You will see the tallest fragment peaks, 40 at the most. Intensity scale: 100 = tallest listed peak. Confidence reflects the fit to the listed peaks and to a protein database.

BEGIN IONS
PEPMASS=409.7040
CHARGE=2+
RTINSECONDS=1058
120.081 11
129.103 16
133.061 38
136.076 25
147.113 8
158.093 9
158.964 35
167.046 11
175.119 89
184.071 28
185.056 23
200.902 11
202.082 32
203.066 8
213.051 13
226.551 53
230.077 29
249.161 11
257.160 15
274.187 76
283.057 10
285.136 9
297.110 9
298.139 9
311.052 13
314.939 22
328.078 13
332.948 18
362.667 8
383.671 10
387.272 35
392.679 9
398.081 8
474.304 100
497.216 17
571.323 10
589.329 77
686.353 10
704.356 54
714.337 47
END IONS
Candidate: NDDSLVR
How sure: 99%
Modifications: none
Calculated monoisotopic mass: 817.3930 Da
Mass error: +0.6 ppm
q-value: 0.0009
Neutral mass: 817.393 Da
Cleavage: one end was not made by the enzyme
Residues whose order the peaks leave open: none
Marked peaks: {"158.093": "y(1)-NH3", "175.119": "y(1)", "185.056": "int DS-H2O", "202.082": "a(2)", "203.066": "int DS", "213.051": "b(2)-NH3", "230.077": "b(2)", "257.160": "y(2)-NH3", "274.187": "y(2)", "328.078": "b(3)-NH3", "387.272": "y(3)", "474.304": "y(4)", "571.323": "y(5)-H2O", "589.329": "y(5)", "686.353": "y(6)-H2O", "704.356": "y(6)"}

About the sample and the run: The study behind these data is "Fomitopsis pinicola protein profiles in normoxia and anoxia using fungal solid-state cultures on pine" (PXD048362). In terms of species, the sample is from Fomitopsis pinicola. Digestion protease: trypsin. Note that the instrument was Orbitrap Exploris 480.